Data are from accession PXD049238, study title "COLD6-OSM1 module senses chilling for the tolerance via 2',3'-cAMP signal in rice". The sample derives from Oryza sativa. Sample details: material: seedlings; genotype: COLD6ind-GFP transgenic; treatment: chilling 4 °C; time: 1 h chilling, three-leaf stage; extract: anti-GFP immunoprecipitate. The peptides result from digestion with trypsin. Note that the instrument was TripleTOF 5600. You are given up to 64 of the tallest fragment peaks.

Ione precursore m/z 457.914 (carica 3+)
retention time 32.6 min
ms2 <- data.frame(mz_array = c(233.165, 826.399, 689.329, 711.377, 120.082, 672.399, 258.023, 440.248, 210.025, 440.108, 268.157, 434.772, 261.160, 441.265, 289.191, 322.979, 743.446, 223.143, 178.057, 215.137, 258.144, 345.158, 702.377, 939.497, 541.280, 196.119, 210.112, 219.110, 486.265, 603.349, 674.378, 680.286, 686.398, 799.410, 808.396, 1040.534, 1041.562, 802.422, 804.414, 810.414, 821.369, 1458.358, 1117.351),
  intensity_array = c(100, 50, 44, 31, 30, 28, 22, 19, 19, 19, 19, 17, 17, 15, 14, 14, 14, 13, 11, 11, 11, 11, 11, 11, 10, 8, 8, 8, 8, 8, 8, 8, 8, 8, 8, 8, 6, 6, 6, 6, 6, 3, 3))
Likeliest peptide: LFATIDGLDHAAK
Estimated confidence: 99%
Could also be: none in contention
Mods: none
Formula: C62H98N16O19
Matched intensity: 42%
Backbone bonds with an ion: 7 of 12
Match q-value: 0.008
Precursor neutral mass: 1370.720 Da
Annotation:
* 120.082 = imm(F)
* 215.137 = internal TI
* 233.165 = a(2)
* 261.160 = b(2)
* 289.191 = y(3)
* 541.280 = y(5)
* 711.377 = y(7)
* 808.396 = y(8)-H2O
* 826.399 = y(8)
* 939.497 = y(9)
* 1040.534 = y(10)